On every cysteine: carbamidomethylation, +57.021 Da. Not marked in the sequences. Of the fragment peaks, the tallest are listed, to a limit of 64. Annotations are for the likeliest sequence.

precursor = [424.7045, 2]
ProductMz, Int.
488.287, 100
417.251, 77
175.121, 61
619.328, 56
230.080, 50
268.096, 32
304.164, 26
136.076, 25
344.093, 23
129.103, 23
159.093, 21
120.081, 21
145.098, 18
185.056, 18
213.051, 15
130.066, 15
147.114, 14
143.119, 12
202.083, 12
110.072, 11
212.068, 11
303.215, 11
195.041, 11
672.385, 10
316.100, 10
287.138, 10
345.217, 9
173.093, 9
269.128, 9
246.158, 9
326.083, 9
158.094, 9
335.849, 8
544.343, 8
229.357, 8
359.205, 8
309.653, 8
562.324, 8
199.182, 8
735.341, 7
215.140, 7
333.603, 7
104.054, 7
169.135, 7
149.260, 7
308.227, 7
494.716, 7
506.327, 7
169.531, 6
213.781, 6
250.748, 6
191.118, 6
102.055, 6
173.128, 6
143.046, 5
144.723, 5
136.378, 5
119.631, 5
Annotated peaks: 488.287 y4, 417.251 y3, 175.121 y1, 619.328 y5, 230.080 b2, 304.164 y2, 344.093 b3-NH3, 213.051 b2-NH3, 202.083 a2, 212.068 b2-H2O, 287.138 y2-NH3, 158.094 y1-NH3, 104.054 immonium M
Plausible peptides:
1. DNMALQ[+0.9840]R - near certain, 99%
Modified residues: deamidation on Q6
Elemental formula: C33H57N11O13S
Intensity explained: 50%
Bond coverage: 5 of 6
Taxon: Homo sapiens
Measured neutral mass: 847.394 Da

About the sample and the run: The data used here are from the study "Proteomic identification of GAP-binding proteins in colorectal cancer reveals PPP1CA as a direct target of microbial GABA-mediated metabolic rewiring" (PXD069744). In terms of species, the sample is from Homo sapiens. Sample conditions: strain: RKO; material: cell lysate; health: colorectal cancer; treatment: glyceraldehyde 3-phosphate. Digestion was done with trypsin. Run on Orbitrap Fusion Lumos, fragmented with HCD.